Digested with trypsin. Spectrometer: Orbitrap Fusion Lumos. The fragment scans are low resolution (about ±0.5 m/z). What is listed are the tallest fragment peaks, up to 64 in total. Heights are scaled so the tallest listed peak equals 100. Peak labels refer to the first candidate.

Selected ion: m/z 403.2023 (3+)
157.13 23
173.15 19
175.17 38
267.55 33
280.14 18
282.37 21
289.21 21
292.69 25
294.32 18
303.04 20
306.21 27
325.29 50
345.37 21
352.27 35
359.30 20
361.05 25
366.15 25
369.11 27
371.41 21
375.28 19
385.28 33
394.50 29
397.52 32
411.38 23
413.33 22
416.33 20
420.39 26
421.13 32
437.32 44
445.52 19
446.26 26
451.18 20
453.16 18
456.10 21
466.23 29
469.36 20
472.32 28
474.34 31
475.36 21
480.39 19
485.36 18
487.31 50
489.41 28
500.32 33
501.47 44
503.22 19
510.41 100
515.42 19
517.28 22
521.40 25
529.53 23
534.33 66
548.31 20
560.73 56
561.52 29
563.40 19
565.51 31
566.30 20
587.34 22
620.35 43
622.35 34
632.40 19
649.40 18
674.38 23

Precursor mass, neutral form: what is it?
1206.585 Da, i.e. (m/z − 1.00728) × 3.

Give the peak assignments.
y(8)++ (510.41), y(4)+ (534.33), y(9)++ (560.73), y(3)+ (437.32), y(1)+ (175.17), parent-H2O+++ (397.52), b(4)+ (474.34), y(2)+ (306.21), y(1)-H2O+ (157.13), b(6)+ (674.38), b(5)+ (587.34), b(9)++ or y(4)-NH3+ (517.28), y(2)-NH3+ (289.21), b(5)++ (294.32)

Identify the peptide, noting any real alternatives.
STERLSPMMR, probability 99%

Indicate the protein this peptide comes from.
Leucine-rich repeat-containing protein 7 isoform X1 (LRRC7, A0A6J0TRK4), residues 862 to 871.

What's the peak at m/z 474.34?
At m/z 474.34 the ion is b(4)+, which denotes the first 4 residues (STER), charge 1+.

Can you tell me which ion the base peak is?
Peak m/z 510.41 -> y(8)++: the last 8 residues (ERLSPMMR), charge 2+.

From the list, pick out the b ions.
b4, b5 and b6.